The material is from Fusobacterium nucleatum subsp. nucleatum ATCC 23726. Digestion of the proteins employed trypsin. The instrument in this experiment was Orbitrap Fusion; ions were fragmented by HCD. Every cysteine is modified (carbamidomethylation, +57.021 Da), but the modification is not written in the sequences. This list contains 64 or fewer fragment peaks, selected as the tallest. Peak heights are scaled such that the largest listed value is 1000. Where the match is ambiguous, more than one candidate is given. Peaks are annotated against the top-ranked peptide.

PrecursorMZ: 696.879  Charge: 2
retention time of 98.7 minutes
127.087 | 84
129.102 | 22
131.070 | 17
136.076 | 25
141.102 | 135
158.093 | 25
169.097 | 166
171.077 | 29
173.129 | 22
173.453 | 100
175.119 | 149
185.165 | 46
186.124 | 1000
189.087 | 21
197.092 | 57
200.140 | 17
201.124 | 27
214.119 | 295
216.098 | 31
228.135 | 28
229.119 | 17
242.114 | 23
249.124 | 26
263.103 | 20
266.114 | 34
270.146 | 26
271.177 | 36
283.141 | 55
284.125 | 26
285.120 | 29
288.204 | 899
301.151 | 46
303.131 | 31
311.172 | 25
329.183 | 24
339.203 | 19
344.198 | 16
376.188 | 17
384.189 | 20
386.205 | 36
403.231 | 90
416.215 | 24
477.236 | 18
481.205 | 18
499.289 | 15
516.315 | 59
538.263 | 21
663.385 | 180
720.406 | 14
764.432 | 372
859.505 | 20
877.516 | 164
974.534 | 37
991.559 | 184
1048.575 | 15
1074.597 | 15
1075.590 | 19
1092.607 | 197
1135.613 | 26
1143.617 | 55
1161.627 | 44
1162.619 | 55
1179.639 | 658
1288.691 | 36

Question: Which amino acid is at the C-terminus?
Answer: It is arginine (R).

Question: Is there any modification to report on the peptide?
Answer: No, there is none to report.

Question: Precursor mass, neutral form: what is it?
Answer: The value is 1391.743 Da, the product of (m/z − 1.00728) and 2.

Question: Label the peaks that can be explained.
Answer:
y1: 175.119
y2: 288.204
y3: 403.231
y4: 516.315
y5: 663.385
y6: 764.432
y7: 877.516
y8: 991.559
y9: 1092.607
y10: 1179.639
b2: 214.119
b3: 301.151
y1-NH3: 158.093
y2-NH3: 271.177
y3-NH3: 386.205
y4-NH3: 499.289
y7-H2O: 859.505
y8-NH3: 974.534
y9-H2O: 1074.597
y9-NH3: 1075.590
y10-H2O: 1161.627
y10-NH3: 1162.619
b2-NH3: 197.092
b3-H2O: 283.141
b3-NH3: 284.125
b4-H2O: 384.189
a2: 186.124
internal-ST-H2O: 171.077
internal-ST: 189.087
internal-NL-CO: 200.140
internal-ID-CO: 201.124
internal-TN: 216.098
internal-NL: 228.135
internal-ID: 229.119
internal-TF: 249.124
internal-STN-H2O: 285.120
internal-STN: 303.131
internal-TNL-H2O: 311.172
internal-TNL: 329.183
internal-FID: 376.188
internal-STNL: 416.215
internal-TFID: 477.236

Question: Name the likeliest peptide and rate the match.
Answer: NVSTNLTFIDLR - confident, 99%

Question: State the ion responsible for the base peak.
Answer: At m/z 186.124 the ion is a2, which denotes the first 2 residues (NV), charge 1+, minus CO.

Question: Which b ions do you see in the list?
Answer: b2 and b3.